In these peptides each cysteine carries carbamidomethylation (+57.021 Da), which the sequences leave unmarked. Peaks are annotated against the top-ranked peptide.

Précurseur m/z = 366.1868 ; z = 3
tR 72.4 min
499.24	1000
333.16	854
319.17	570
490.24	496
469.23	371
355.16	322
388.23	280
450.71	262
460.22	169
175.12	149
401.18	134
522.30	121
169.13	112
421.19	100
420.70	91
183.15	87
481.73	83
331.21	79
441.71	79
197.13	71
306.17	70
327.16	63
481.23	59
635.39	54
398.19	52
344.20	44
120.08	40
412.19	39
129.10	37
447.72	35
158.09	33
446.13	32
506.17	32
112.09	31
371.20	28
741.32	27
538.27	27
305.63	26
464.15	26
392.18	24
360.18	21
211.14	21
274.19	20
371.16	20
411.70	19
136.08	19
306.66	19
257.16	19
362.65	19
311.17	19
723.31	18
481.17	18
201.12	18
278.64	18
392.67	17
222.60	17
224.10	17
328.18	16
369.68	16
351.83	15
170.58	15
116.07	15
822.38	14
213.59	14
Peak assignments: 175.12: y1; 274.19: y2; 331.21: y3; 388.23: y4; 401.18: y7²⁺; 450.71: y8²⁺; 499.24: y9²⁺; 333.16: y9³⁺; 197.13: b2; 158.09: y1-NH3; 257.16: y2-NH3; 371.20: y4-NH3; 392.18: y7-H2O²⁺; 392.67: y7-NH3²⁺; 441.71: y8-H2O²⁺; 490.24: y9-H2O²⁺; 169.13: a2; 360.18: precursor-H2O³⁺; 344.20: int PVF; 112.09: immonium R-NH3; 120.08: immonium F
Peptide call: VPVFLDGGVR and a calcium ion in place of two protons (+37.947 Da), position not fixed by the fragments
Match confidence: very likely
Precursor neutral mass: 1095.539 Da

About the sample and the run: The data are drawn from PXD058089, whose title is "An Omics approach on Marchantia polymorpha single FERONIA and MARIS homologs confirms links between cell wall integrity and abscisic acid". The sample was obtained from Marchantia polymorpha. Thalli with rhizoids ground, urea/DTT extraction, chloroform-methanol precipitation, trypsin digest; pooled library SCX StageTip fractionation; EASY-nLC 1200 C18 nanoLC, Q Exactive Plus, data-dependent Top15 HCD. Recorded for this sample: run type: fraction series; material: thallus with rhizoids; pooled conditions: Tak-1, Tak-2, Mpfer-1, Mpmri-1; extract: strong cation exchange fractionation; fraction: SCX fraction 8. The sample was digested using trypsin. Acquisition: HCD on Q Exactive Plus.